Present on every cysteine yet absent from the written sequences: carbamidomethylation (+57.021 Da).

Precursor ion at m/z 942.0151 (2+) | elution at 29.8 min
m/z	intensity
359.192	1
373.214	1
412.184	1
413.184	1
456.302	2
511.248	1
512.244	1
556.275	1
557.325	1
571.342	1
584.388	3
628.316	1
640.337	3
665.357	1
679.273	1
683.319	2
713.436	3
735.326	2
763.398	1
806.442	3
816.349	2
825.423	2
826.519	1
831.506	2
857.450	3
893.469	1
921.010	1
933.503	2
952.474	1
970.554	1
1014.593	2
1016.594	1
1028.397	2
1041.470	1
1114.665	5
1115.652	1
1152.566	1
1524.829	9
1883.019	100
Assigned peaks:
ion	m/z
prec	1883.019
y14	1524.829
y5	584.388
y6	713.436
y15(2+)	806.442
y9	1014.593
y4	456.302
prec-NH3(2+)	933.503
y10(2+)	557.325
b4	359.192
y7	826.519
b10-H2O	952.474
Possible identities:
  VATSPEGQVTSIEKPLAR	strong, 90%
Calculated monoisotopic mass: 1882.0160 Da
Precursor error: -0.2 ppm
Explained intensity: 75%
Protein: Uncharacterized protein (CCNA_00478, A0A0H3C6Y3)
Location: 148-165
Organism: Caulobacter vibrioides

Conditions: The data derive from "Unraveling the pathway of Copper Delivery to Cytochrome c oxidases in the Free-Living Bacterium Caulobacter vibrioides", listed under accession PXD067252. Sample from Caulobacter vibrioides NA1000. The study examines how Caulobacter vibrioides delivers copper to its aa3-type and cbb3-type cytochrome c oxidases, including the roles of the FixI ATPase, the PccA chaperone, CtaG and the outer membrane receptor TccA. Label-free proteomics compared whole-cell proteomes of wild type and Cu-trafficking or oxidase mutants, and of cells grown aerobically or microaerobically in PYE medium. Sample details: strain: NA1000; material: whole cells. Proteins were digested with trypsin. The spectra were recorded on timsTOF Pro.